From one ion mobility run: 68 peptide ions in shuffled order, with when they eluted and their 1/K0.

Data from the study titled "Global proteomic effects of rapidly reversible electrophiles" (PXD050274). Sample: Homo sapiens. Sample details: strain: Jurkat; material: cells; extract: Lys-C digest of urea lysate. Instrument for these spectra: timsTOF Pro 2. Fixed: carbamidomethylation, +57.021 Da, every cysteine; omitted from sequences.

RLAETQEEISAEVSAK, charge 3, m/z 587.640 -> 1/K0 0.866, RT 25.4 min
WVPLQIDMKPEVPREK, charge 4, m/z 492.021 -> 1/K0 0.775, RT 34.4 min
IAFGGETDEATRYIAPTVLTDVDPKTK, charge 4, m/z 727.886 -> 1/K0 0.977, RT 37.8 min
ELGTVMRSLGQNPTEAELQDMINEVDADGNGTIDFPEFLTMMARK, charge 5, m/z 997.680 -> 1/K0 1.132, RT 55.2 min
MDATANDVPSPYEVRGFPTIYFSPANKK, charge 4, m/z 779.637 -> 1/K0 1.005, RT 38.7 min
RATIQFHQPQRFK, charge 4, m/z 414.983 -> 1/K0 0.718, RT 20.8 min
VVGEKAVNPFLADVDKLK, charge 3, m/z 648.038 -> 1/K0 0.944, RT 35.1 min
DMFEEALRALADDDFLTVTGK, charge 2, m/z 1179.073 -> 1/K0 1.248, RT 56.3 min
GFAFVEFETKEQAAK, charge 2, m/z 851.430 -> 1/K0 1.084, RT 34.4 min
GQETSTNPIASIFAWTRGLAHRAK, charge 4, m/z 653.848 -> 1/K0 0.889, RT 44.5 min
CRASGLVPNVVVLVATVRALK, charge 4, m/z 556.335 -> 1/K0 0.873, RT 46.2 min
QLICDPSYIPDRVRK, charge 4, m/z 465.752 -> 1/K0 0.723, RT 27.6 min
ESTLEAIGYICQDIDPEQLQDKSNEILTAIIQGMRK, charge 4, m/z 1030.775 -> 1/K0 1.154, RT 55.4 min
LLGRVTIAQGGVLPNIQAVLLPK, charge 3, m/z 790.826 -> 1/K0 1.028, RT 45.8 min
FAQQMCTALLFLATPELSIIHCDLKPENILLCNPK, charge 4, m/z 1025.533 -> 1/K0 1.133, RT 54.1 min
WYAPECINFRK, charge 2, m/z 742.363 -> 1/K0 0.995, RT 31.3 min
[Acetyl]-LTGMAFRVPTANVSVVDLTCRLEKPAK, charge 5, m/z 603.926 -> 1/K0 0.867, RT 37.3 min
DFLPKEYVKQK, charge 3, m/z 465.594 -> 1/K0 0.756, RT 25.5 min
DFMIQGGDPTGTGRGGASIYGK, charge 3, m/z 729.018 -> 1/K0 0.886, RT 31.2 min
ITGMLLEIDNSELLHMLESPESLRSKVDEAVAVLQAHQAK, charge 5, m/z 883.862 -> 1/K0 1.013, RT 52.6 min
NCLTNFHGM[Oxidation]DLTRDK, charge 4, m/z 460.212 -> 1/K0 0.726, RT 24.1 min
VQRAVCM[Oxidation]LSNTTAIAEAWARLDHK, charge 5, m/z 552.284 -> 1/K0 0.820, RT 36.4 min
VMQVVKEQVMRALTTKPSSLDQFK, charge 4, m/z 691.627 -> 1/K0 0.889, RT 36.7 min
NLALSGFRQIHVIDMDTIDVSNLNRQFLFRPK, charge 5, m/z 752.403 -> 1/K0 0.933, RT 43.3 min
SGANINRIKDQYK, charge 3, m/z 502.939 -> 1/K0 0.742, RT 19.0 min
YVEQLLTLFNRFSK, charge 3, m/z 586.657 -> 1/K0 0.854, RT 46.5 min
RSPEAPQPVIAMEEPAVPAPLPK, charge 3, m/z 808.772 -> 1/K0 0.975, RT 35.8 min
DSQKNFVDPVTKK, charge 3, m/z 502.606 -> 1/K0 0.787, RT 22.2 min
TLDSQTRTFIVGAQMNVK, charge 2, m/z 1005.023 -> 1/K0 1.168, RT 32.6 min
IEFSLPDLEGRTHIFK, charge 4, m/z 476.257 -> 1/K0 0.733, RT 39.3 min
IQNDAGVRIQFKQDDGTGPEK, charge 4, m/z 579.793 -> 1/K0 0.839, RT 24.6 min
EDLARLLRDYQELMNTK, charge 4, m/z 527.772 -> 1/K0 0.811, RT 44.2 min
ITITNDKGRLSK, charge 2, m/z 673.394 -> 1/K0 0.946, RT 17.9 min
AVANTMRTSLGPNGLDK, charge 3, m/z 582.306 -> 1/K0 0.808, RT 25.6 min
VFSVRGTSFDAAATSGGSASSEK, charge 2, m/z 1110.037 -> 1/K0 1.198, RT 27.9 min
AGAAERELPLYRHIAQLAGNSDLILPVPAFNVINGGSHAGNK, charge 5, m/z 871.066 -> 1/K0 1.082, RT 45.1 min
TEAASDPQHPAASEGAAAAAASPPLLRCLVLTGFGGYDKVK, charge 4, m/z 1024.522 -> 1/K0 1.207, RT 42.8 min
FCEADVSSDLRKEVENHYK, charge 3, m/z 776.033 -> 1/K0 0.972, RT 30.5 min
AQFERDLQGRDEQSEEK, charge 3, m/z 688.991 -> 1/K0 0.858, RT 19.0 min
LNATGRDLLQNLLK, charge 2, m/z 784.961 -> 1/K0 1.078, RT 39.0 min
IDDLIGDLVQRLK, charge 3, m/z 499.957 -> 1/K0 0.798, RT 46.0 min
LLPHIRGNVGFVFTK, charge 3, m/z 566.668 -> 1/K0 0.828, RT 33.3 min
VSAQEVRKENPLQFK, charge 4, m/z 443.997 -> 1/K0 0.758, RT 25.4 min
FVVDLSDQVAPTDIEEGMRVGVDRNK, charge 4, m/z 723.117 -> 1/K0 0.933, RT 38.3 min
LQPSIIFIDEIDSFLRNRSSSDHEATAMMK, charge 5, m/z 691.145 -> 1/K0 0.913, RT 48.6 min
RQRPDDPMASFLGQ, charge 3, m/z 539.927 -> 1/K0 0.742, RT 34.9 min
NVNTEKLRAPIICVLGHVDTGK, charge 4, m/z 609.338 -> 1/K0 0.884, RT 34.1 min
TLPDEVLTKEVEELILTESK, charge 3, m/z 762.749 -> 1/K0 0.974, RT 51.2 min
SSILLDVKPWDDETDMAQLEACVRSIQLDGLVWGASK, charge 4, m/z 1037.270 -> 1/K0 1.151, RT 53.1 min
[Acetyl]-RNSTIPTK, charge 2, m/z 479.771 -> 1/K0 0.767, RT 17.7 min
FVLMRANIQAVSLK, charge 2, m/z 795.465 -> 1/K0 1.097, RT 35.6 min
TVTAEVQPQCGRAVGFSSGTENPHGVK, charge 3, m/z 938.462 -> 1/K0 1.046, RT 24.3 min
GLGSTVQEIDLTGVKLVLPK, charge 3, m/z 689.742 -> 1/K0 0.970, RT 43.2 min
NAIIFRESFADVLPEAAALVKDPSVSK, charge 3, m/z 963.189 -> 1/K0 1.152, RT 45.2 min
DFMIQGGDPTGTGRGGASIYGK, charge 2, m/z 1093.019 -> 1/K0 1.163, RT 31.2 min
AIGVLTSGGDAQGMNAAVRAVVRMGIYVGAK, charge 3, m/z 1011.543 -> 1/K0 1.209, RT 45.7 min
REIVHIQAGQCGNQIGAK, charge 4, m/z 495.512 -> 1/K0 0.818, RT 21.9 min
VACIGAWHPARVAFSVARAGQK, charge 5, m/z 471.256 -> 1/K0 0.814, RT 30.4 min
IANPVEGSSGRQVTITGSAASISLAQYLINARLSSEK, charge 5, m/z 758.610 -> 1/K0 1.006, RT 43.3 min
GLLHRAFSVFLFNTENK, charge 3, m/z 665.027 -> 1/K0 0.907, RT 39.5 min
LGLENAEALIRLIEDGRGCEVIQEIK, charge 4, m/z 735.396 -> 1/K0 0.925, RT 50.3 min
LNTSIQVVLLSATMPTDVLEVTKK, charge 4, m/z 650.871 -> 1/K0 0.895, RT 48.5 min
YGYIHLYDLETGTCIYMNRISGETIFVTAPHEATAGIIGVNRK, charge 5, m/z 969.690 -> 1/K0 1.130, RT 44.1 min
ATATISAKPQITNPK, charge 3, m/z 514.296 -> 1/K0 0.833, RT 21.4 min
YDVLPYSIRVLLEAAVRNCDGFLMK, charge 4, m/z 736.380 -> 1/K0 0.937, RT 54.2 min
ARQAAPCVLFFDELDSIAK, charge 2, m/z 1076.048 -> 1/K0 1.250, RT 47.0 min
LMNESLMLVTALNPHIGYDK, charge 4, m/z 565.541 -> 1/K0 0.814, RT 44.0 min
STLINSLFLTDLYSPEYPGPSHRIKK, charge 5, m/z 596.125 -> 1/K0 0.849, RT 40.7 min